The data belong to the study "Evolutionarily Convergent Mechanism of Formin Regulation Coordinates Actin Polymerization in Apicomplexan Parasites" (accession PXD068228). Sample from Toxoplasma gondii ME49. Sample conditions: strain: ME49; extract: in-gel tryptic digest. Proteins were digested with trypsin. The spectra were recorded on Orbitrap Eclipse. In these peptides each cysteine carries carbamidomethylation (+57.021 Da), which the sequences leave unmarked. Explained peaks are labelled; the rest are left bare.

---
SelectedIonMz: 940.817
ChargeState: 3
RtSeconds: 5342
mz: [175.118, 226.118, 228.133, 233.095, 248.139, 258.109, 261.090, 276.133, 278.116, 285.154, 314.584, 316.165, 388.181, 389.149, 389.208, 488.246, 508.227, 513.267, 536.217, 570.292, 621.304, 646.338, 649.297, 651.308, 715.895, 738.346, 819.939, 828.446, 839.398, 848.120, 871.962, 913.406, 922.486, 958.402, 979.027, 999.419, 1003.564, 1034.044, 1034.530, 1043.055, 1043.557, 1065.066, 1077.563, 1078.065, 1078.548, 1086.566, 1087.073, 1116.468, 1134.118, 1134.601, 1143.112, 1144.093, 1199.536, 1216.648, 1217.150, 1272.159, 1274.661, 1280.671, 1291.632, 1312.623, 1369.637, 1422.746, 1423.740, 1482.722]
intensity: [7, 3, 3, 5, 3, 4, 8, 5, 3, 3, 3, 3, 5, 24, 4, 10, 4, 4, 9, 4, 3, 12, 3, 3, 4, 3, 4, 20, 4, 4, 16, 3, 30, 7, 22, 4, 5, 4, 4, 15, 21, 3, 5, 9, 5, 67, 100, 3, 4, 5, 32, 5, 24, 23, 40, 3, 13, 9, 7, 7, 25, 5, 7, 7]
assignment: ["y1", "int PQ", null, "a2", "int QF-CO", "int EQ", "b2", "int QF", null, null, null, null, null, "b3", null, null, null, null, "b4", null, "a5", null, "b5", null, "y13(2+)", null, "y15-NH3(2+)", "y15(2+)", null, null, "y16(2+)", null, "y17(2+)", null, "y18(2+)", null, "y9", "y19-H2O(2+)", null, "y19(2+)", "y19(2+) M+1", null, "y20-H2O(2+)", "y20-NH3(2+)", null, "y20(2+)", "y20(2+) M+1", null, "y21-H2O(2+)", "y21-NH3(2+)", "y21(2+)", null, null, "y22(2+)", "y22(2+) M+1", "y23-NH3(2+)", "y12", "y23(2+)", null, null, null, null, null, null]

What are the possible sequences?
* MEQFISQLTSPQRPSSPLFPSSSLR, near certain, 99%
Another precursor seems to contribute: DGLNLGILSCTSYPSER, 2+, precursor 941.45. Ions: y4 488.246, b5 513.267, y5 651.308, y8 999.419, y10 1199.536, y11 1312.623, y12 1369.637, y13 1482.722